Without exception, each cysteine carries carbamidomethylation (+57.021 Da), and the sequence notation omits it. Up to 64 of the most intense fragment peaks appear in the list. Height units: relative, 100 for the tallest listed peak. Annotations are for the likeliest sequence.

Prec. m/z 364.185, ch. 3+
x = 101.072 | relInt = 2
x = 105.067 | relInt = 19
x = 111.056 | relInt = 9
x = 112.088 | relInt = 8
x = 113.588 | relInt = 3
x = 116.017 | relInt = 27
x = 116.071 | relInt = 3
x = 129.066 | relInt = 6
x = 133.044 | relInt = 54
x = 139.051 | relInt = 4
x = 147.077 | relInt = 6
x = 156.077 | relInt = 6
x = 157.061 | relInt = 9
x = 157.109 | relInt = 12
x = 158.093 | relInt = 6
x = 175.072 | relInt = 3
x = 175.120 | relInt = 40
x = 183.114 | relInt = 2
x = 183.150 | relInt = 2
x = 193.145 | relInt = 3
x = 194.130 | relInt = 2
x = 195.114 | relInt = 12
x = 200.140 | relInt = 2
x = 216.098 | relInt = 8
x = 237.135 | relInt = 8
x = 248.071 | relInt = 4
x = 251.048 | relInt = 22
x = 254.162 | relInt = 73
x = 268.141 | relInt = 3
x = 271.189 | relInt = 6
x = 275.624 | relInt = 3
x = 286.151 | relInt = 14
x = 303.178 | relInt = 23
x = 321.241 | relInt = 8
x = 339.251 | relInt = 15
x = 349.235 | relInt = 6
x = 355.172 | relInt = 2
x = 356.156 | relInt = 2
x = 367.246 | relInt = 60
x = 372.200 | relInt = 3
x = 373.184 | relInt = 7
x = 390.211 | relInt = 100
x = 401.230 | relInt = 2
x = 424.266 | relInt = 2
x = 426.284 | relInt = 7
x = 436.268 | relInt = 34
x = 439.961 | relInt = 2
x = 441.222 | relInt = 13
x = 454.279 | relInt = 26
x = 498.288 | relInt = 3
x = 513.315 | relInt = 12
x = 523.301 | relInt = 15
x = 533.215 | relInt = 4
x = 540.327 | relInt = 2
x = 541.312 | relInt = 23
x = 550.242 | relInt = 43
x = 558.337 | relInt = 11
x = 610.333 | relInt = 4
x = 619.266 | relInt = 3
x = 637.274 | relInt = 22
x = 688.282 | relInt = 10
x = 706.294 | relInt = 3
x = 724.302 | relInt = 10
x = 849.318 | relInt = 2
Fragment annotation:
| m/z | ion |
|---|---|
| 175.120 | y1 +R |
| 303.178 | y2 +Q |
| 390.211 | y3 +S |
| 550.242 | y4 +C |
| 275.624 | y4(2+) |
| 637.274 | y5 +S |
| 724.302 | y6 +S |
| 254.162 | b2 +RP |
| 367.246 | b3 +I |
| 454.279 | b4 +S |
| 541.312 | b5 +S |
| 157.109 | y1-H2O |
| 158.093 | y1-NH3 |
| 286.151 | y2-NH3 |
| 372.200 | y3-H2O |
| 373.184 | y3-NH3 |
| 533.215 | y4-NH3 |
| 619.266 | y5-H2O |
| 706.294 | y6-H2O |
| 237.135 | b2-NH3 |
| 349.235 | b3-H2O |
| 436.268 | b4-H2O |
| 523.301 | b5-H2O |
| 339.251 | a3 |
| 426.284 | a4 |
| 513.315 | a5 |
| 147.077 | SS-CO internal |
| 157.061 | SS-H2O internal |
| 175.072 | SS internal |
| 216.098 | SQ internal |
| 248.071 | SC internal |
| 101.072 | immonium Q |
| 112.088 | immonium R-NH3 |
| 133.044 | immonium C(cam) |
Candidate: RPISSCSQR
Posterior probability: 0.99
PTMs: only the fixed ones
Matched intensity: 77%
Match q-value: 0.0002
From protein: Keratinocyte proline-rich protein (KPRP, Q5T749)
Order taken from the database: R1-P2

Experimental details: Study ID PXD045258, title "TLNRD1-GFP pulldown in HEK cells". Sample organism: Homo sapiens. Conditions of this sample: strain: HEK293T; material: cell lysate; genotype: transient expression of GFP-TLNRD1; treatment: GFP-TLNRD1 bait; medium: DMEM with 10% fetal bovine serum; extract: GFP-Trap pulldown. Protease: trypsin. Run on Orbitrap Fusion Lumos, fragmented with HCD.